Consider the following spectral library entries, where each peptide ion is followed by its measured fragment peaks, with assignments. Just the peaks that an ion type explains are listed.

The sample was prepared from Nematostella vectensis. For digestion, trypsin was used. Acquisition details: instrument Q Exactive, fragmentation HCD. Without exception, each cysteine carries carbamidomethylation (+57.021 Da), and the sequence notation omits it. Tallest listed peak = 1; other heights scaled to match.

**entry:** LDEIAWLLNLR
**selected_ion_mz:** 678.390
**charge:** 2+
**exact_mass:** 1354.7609
mz	Height	annotation
102.06	0.261	imm E
157.13	0.112	internal IA-CO
159.09	0.581	imm W
175.12	0.238	y1
185.13	0.062	internal IA
201.12	0.373	a2
215.14	0.196	internal EI-CO
229.12	0.825	b2
243.13	0.119	internal EI
245.08	0.300	internal DE
288.20	0.048	y2
330.17	0.110	a3
340.15	0.064	b3-H2O
358.16	0.917	b3
402.25	0.205	y3
429.20	0.187	internal DEIA
515.33	0.326	y4
628.41	0.440	y5
814.49	0.759	y6
885.53	1.000	y7
1127.65	0.124	y9
//
Estimated confidence: 0.99

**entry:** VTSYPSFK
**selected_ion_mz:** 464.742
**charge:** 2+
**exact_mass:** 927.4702
mz	Height	annotation
70.07	0.245	imm P
72.08	1.000	imm V
74.06	0.071	imm T
84.08	0.084	imm K-NH3
120.08	0.102	imm F
129.10	0.130	y1-H2O
130.09	0.033	y1-NH3
136.08	0.168	imm Y
147.11	0.087	y1
173.13	0.341	a2
183.11	0.056	b2-H2O
185.09	0.030	internal PS
189.09	0.025	internal TS
201.12	0.183	b2
270.14	0.022	b3-H2O
294.18	0.045	y2
460.26	0.032	y4-H2O
478.27	0.308	y4
641.33	0.030	y5
728.36	0.129	y6
829.41	0.060	y7
//
Estimated confidence: 0.99

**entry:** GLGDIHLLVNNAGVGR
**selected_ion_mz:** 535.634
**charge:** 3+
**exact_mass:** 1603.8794
mz	Height	annotation
129.07	0.039	internal AG
143.12	1.000	a2
171.11	0.324	b2
175.12	0.147	y1
200.14	0.225	a3
215.11	0.050	y2-NH3
228.13	0.078	b3
232.14	0.073	y2
251.15	0.191	internal IH
331.21	0.039	y3
388.23	0.695	y4
423.20	0.169	internal GDIH
459.27	0.191	y5
573.31	0.149	y6
575.33	0.043	y11 2+
623.35	0.045	y12-NH3 2+
670.32	0.055	y7-NH3
687.35	0.192	y7
706.39	0.144	b7
709.38	0.069	y14-NH3 2+
786.42	0.140	y8
819.47	0.049	b8
882.47	0.060	y9-NH3
899.50	0.194	y9
918.55	0.070	b9
1012.59	0.122	y10
1032.57	0.047	b10
//
Estimated confidence: 0.99

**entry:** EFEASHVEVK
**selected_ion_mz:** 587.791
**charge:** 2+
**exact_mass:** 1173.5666
mz	Height	annotation
84.04	0.342	imm E-H2O
84.08	0.587	imm K-NH3
102.06	0.525	a1
110.07	0.291	imm H
120.08	0.738	imm F
129.10	0.982	y1-H2O
130.09	0.504	y1-NH3
147.11	1.000	y1
246.18	0.510	y2
249.12	0.822	a2
259.11	0.318	b2-H2O
277.12	0.186	b2
357.21	0.111	y3-H2O
375.22	0.113	y3
385.21	0.126	y7 2+
388.15	0.198	b3-H2O
440.73	0.158	y8-H2O 2+
474.29	0.120	y4
578.79	0.646	precursor-H2O 2+
611.35	0.148	y5
683.28	0.114	b6-H2O
698.39	0.254	y6
769.42	0.288	y7
898.46	0.340	y8
911.38	0.203	b8-H2O
//
Estimated confidence: 0.99

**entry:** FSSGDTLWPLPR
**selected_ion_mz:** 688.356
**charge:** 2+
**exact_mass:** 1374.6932
mz	Height	annotation
120.08	0.911	imm F
159.09	0.088	imm W
175.12	0.084	y1
183.15	0.117	internal PL-CO
187.14	0.070	internal TL-CO
207.11	0.358	a2
211.14	0.138	internal PL
215.14	0.093	internal TL
217.10	0.117	b2-H2O
235.11	0.177	b2
255.14	0.141	y2-NH3
272.17	0.230	y2
330.17	0.032	internal DTL
347.12	0.053	internal SSGD
385.26	0.075	y3
397.22	0.218	internal LWP
482.31	1.000	y4
510.30	0.097	internal LWPL
668.39	0.547	y5
781.47	0.163	y6
882.52	0.222	y7
1054.56	0.151	y9
1141.60	0.251	y10
1228.65	0.097	y11
//
Estimated confidence: 0.99

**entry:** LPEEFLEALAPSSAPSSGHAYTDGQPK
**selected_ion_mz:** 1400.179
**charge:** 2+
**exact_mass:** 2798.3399
mz	Height	annotation
227.10	0.072	internal PE
244.17	0.096	y2
356.14	0.183	internal PEE
390.20	0.034	internal EFL
429.25	0.146	y4
461.24	0.032	internal FLEA
469.23	0.063	b4
503.21	0.154	internal PEEF
544.28	0.033	y5
588.30	0.100	a5
598.28	0.039	b5-H2O
616.30	0.195	b5
729.38	0.090	b6
745.34	0.158	internal PEEFLE
808.38	0.080	y7
858.42	0.134	b7
901.46	0.080	a8
911.45	0.047	b8-H2O
929.46	0.387	b8
1014.55	0.039	a9
1016.48	0.031	y9
1042.55	0.161	b9
1073.50	0.040	y10
1095.57	0.030	b10-H2O
1113.58	0.172	b10
1160.53	0.033	y11
1344.62	0.294	y13
1415.65	0.070	y14
1502.69	0.047	y15
1589.71	0.051	y16
1668.76	0.086	y17-H2O
1686.77	1.000	y17
1740.80	0.033	y18-NH3
1757.81	0.363	y18
1870.89	0.115	y19
1941.95	0.084	y20
//
Estimated confidence: 0.99